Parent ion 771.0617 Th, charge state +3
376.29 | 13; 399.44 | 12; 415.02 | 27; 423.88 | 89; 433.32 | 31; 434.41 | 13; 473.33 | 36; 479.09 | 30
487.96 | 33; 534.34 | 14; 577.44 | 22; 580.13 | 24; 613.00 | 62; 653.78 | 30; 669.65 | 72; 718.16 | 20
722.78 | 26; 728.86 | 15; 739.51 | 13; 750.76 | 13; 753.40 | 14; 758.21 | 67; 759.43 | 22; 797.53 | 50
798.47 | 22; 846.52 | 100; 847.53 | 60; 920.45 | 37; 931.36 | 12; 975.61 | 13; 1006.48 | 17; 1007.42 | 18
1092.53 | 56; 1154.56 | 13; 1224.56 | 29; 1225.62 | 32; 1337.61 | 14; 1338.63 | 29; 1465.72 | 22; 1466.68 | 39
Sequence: VTTM[Oxidation]DAELEFAIQPNTTGK[TMT6plex] [0.99]
Modifications: oxidation on M4 and a TMT 6/10/11-plex tag on K19
Molecular formula: C97[13C]4H164N23[15N]O35S
Theoretical neutral mass: 2310.1616 Da
Intensity explained: 52%
Bonds covered: 9 of 18
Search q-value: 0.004
Precursor neutral mass: 2310.163 Da
Stretches of unproven order: V1-L8, P14-T16
What each peak is: y1+ = 376.29, y2+ = 433.32, y3+ = 534.34, y6+ = 846.52, y6++ = 423.88, y7++ = 487.96, y9++ = 580.13, y10++ = 653.78, y11++ = 718.16, b9+ = 1006.48, b10++ = 577.44, b11+ = 1224.56, b11++ = 613.00, b12+ = 1337.61, b12++ = 669.65, b13+ = 1465.72, y6+ M+1 = 847.53

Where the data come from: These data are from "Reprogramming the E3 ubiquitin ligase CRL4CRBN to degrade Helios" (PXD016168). This sample is of Homo sapiens origin. Experimental condition: run type: fraction series; strain: Jurkat; material: cells; health: T-cell acute lymphoblastic leukemia cell line; time: 4 hours; tmt channels: vehicle (DMSO) x3, ALV1 1 µM, ALV2 1 µM; fraction: 7. Digestion of the proteins employed trypsin. The measurements used Orbitrap Fusion Lumos as the mass spectrometer and CID for fragmentation. The fragment scans are low resolution (about ±0.5 m/z).